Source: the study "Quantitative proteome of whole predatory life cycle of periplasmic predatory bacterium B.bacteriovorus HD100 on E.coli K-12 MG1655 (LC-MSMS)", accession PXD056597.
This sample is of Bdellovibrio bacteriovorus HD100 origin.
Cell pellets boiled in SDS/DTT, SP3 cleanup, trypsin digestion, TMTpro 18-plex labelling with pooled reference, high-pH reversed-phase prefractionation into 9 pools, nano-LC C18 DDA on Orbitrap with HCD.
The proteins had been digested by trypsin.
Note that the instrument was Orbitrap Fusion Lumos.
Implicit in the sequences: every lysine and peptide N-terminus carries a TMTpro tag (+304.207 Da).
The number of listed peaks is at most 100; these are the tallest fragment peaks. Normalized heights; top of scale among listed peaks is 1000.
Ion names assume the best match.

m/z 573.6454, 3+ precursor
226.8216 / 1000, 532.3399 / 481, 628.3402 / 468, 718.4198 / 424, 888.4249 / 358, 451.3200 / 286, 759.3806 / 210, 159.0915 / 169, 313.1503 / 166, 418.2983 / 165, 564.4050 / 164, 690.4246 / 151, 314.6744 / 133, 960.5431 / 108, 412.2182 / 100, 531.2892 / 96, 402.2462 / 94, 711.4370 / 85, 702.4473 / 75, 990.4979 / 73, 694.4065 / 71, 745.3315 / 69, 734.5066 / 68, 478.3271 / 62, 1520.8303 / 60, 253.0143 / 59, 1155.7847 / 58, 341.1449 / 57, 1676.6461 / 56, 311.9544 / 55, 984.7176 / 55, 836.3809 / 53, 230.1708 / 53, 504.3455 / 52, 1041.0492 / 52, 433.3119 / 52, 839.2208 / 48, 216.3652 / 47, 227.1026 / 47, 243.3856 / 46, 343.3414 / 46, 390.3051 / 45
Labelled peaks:
- y3 +NIR, 402.2462
- y4 +E, 531.2892
- y5 +P, 628.3402
- y5(2+), 314.6744
- y6 +M, 759.3806
- y7 +E, 888.4249
- b1 +I, 418.2983
- b2 +N, 532.3399
- b3 +W, 718.4198
- b5 +LE, 960.5431
- a1, 390.3051
- a2, 504.3455
- a3, 690.4246
- int(PE), 227.1026
- int(PEN), 341.1449
- W immonium, 159.0915
Possible peptides:
1. INWLEMPENIR, 0.99
Mods: only the fixed ones
Elemental formula: C71[13C]7H124N18[15N]2O21S
Share of listed intensity explained: 51%
Cleavages seen: 8 of 10
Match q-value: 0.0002